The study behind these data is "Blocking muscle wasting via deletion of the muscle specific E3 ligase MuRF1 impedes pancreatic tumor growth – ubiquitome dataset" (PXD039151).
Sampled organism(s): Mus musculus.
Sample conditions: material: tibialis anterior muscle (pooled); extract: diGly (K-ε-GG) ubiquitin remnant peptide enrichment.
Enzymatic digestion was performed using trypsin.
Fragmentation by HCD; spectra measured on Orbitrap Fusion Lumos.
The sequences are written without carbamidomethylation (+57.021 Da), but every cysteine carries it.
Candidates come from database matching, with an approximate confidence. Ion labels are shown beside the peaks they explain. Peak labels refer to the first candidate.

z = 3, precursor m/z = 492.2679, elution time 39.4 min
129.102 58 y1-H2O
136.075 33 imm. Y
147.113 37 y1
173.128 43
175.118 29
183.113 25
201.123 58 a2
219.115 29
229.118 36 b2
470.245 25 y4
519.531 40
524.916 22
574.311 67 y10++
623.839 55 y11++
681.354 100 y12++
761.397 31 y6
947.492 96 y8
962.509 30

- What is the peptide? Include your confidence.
  IDVTVSVYKHGEK (near certain, 99%)

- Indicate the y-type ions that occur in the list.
  y1, y4, y6, y8, y10, y11 and y12.